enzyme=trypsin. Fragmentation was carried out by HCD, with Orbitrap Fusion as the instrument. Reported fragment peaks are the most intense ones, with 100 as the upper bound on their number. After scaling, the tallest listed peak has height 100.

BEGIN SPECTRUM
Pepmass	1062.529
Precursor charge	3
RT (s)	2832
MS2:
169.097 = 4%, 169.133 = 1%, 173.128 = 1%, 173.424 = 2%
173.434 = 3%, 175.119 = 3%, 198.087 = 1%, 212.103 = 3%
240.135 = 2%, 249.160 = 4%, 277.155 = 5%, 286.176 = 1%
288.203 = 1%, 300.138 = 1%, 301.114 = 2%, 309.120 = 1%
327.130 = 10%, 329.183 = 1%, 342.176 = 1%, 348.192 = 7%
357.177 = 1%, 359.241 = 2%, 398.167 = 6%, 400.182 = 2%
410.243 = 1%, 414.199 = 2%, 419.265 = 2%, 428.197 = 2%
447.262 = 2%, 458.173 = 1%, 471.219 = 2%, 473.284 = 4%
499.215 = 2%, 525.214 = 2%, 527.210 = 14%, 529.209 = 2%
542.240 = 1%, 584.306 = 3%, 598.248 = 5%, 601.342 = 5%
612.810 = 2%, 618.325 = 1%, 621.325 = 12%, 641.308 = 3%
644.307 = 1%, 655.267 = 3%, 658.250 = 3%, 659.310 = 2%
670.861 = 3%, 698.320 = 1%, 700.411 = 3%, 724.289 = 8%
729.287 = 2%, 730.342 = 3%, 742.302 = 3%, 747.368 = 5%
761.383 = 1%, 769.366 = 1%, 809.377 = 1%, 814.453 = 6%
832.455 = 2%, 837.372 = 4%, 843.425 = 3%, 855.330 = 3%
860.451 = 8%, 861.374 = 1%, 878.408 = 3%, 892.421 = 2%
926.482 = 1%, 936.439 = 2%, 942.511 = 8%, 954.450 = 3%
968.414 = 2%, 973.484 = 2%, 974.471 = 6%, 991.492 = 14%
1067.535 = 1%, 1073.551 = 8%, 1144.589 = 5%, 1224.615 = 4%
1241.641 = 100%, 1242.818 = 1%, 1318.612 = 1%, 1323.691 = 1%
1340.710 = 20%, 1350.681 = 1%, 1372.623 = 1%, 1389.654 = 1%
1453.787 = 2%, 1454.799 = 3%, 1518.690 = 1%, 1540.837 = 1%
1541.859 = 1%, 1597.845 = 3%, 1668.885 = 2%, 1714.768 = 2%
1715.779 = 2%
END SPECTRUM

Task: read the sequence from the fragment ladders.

Given a precursor m/z of 1062.529 and a charge of 3+, the neutral mass equals 3184.565 Da.

Beginning at water plus a proton (19.018), read the y ions from the C-terminus:
y1 175.119: +156.101 = R
y2 288.203: +113.084 = L/I
y3 359.241: +71.038 = A
y4 473.284: +114.043 = N
y5 601.342: +128.058 = Q
y6 700.411: +99.069 = V
y7 814.453: +114.042 = N
y8 942.511: +128.058 = Q
y9 1073.551: +131.040 = M
y10 1144.589: +71.038 = A
y11 1241.641: +97.052 = P
y12 1340.710: +99.069 = V
y13 1453.787: +113.077 = L/I
y14 1540.837: +87.050 = S
y15 1597.845: +57.008 = G
y16 1668.885: +71.040 = A
MH+ exceeds the last y ion by 1516.69, corresponding to a gap, left open

For the b series, read from the N-terminus and start from a proton (1.007):
b2 277.155: +276.148 = maybe L/I + Y; order not shown
b3 348.192: +71.037 = A
b4 447.262: +99.070 = V
b6 618.325: +171.063 = maybe G + N; order not shown
b7 747.368: +129.043 = E
b8 860.451: +113.083 = L/I
b9 991.492: +131.041 = M

b 991.492 plus y 1668.885 differs from the neutral mass plus two protons by 526.20 = a gap, left open

Sequence with mass gaps: [276.148]AV[171.063]ELM[526.20]AGSLVPAMQNVQNALR. L = Leu or Ile.

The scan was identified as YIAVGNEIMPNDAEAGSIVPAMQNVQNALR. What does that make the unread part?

276.148: YI, 276.147 by calculation
171.063: GN, 171.064 by calculation
526.20: PNDAE, 526.202 by calculation
The whole peptide comes to 3184.565 Da, against 3184.565 measured.

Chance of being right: 99%
Peak annotations:
175.119 y1
288.203 y2
359.241 y3
473.284 y4
601.342 y5
700.411 y6
814.453 y7
942.511 y8
1073.551 y9
1144.589 y10
1241.641 y11
621.325 y11 2+
1340.710 y12
670.861 y12 2+
1453.787 y13
1540.837 y14
1597.845 y15
1668.885 y16
277.155 b2
348.192 b3
447.262 b4
618.325 b6
747.368 b7
860.451 b8
991.492 b9
1224.615 y11-NH3
612.810 y11-NH3 2+
1323.691 y12-NH3
730.342 b7-NH3
843.425 b8-NH3
973.484 b9-H2O
974.471 b9-NH3
1714.768 b17-H2O
249.160 a2
419.265 a4
832.455 a8
169.097 int(PA)
212.103 int(PN)
300.138 int(PAM)
301.114 int(GNE)
327.130 int(PND)
329.183 int(AGSI)
342.176 int(QNV)
357.177 int(NEI)
398.167 int(PNDA)
400.182 int(VGNE)
414.199 int(GNEI)
428.197 int(PAMQ)
458.173 int(MPND)
527.210 int(PNDAE)
542.240 int(PAMQN)
598.248 int(PNDAEA)
641.308 int(PAMQNV)
1454.799 y13 iso1
1715.779 b17-H2O iso1